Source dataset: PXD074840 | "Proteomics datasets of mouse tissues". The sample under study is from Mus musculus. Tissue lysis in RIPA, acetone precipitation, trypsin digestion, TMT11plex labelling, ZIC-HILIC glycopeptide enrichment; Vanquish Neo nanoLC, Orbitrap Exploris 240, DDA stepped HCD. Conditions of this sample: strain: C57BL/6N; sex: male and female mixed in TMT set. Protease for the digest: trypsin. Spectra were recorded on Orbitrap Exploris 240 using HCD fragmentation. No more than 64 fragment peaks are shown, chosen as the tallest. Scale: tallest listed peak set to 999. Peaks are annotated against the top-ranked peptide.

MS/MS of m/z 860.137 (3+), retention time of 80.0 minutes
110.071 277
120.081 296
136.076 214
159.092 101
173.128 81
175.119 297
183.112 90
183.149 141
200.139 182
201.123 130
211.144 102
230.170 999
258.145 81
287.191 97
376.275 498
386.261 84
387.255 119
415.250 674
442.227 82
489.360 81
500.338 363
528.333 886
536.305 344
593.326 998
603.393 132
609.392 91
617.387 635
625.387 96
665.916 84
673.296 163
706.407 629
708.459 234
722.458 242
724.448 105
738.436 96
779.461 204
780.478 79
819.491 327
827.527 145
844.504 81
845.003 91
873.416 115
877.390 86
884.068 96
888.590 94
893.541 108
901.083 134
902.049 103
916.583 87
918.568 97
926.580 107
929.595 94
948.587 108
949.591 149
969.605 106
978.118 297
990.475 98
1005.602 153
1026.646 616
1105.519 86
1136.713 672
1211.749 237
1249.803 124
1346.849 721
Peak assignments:
- 376.275: y1
- 536.305: y2
- 593.326: y3
- 706.407: y4
- 819.491: y5
- 918.568: y6
- 1005.602: y7
- 201.123: b2
- 442.227: b5
- 873.416: b9
- 844.504: y15-H2O++
- 183.112: b2-H2O
- 173.128: a2
- 258.145: int(GLS)
- 120.081: imm(F)
- 230.170: intact tag
- 845.003: y15-H2O++ 13C
Proposed peptides:
  VTPGSTC(+57.02)AVFGLGGVGLSVIIGC(+57.02)K(+229.16) - 90%
Modifications: carbamidomethylation on C7, carbamidomethylation on C23 and a TMT 6/10/11-plex tag on K24
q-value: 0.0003
Protein match: Alcohol dehydrogenase 1 (Adh1, P00329)
Protein positions: 190-213
Organism: Mus musculus